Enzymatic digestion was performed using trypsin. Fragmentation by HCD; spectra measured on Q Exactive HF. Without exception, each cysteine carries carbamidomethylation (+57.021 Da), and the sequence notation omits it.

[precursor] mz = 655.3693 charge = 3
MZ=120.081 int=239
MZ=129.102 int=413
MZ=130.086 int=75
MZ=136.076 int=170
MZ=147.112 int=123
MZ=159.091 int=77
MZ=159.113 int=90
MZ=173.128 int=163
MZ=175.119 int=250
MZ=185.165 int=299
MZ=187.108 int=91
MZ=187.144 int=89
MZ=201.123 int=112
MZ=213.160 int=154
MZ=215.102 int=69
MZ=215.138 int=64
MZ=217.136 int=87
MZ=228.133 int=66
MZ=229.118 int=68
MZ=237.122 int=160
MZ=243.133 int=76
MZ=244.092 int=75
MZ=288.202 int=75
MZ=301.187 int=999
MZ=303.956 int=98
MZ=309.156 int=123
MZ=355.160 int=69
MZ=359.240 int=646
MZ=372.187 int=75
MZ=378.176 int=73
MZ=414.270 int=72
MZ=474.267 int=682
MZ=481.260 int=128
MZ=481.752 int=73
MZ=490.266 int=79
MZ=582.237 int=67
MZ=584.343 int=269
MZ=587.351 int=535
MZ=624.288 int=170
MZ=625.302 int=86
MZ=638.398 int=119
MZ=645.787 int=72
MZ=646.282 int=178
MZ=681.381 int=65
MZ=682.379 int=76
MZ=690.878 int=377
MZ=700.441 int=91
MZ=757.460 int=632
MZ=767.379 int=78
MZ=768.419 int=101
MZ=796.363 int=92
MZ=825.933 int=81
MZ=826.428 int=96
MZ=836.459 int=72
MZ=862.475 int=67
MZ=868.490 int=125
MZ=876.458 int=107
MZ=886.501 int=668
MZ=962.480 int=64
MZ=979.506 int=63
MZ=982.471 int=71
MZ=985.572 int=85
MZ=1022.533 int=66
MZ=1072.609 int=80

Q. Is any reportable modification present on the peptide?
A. Modified: yes (deamidation on N15).

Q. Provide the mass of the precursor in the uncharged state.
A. Neutral mass: 1963.086 Da; formula: (m/z − 1.00728) × 3.

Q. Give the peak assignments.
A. 474.267 = y(4)+; 886.501 = y(8)+; 359.240 = y(3)+; 757.460 = y(7)+; 587.351 = y(5)+; 690.878 = y(13)++; 185.165 = a(2)+; 584.343 = b(5)+; 175.119 = y(1)+; 213.160 = b(2)+; 481.260 = b(9)-H2O++; 868.490 = y(8)-H2O+; 309.156 = internal PPN; 201.123 = internal VE-CO; 876.458 = y(16)++; 700.441 = y(6)+; 187.108 = internal SV; 159.113 = internal SV-CO; 985.572 = y(9)+; 1072.609 = y(10)+; 490.266 = b(9)++; 372.187 = internal KDQ; 288.202 = y(2)+; 244.092 = internal DQ; 481.752 = b(9)-NH3++; 229.118 = internal VE; 681.381 = b(6)+; 962.480 = b(9)-NH3+; 979.506 = b(9)+

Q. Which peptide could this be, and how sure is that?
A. VLKDQPPNSVEGLLN[+0.9840]ALR, secure